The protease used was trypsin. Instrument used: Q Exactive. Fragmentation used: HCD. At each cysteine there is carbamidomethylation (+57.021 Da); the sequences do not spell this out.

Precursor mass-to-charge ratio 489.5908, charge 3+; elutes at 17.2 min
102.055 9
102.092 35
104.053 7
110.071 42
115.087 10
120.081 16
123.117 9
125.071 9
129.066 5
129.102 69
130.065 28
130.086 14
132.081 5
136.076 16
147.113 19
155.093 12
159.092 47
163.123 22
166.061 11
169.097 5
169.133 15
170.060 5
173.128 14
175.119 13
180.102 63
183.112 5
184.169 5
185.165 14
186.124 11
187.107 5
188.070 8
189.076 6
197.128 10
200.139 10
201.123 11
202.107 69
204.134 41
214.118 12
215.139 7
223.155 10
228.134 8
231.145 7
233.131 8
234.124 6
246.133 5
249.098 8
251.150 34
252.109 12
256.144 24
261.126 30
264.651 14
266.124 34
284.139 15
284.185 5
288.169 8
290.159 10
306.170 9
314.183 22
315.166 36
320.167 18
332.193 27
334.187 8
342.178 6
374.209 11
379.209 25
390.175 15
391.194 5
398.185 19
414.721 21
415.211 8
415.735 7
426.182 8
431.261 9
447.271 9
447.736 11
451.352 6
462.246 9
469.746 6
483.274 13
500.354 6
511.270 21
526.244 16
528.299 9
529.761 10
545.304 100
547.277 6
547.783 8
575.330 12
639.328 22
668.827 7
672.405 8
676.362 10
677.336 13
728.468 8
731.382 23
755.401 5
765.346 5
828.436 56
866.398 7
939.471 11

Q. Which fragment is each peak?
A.
147.11: y1
204.13: y2
332.19: y3
431.26: y4
545.30: y6
731.38: y7
828.44: y8
414.72: y8++
547.28: y10++
677.34: y12++
261.13: b2
374.21: b3
511.27: b4
639.33: b5
320.17: b5++
129.10: y1-H2O
130.09: y1-NH3
186.12: y2-H2O
187.11: y2-NH3
314.18: y3-H2O
315.17: y3-NH3
939.47: y9-NH3
668.83: y12-NH3++
197.13: b2-CH4SO
447.27: b4-CH4SO
575.33: b5-CH4SO
233.13: a2
483.27: a4
214.12: internal GGV
342.18: internal GGVQ
379.21: internal IHQ
398.19: internal M[+15.9949]IH
526.24: internal M[+15.9949]IHQ
104.05: imm M
110.07: imm H
159.09: imm W
547.78: y10++ isotope

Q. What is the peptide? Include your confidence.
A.
1. IM[+15.9949]IHQPWGGVQGK (confident, 99%)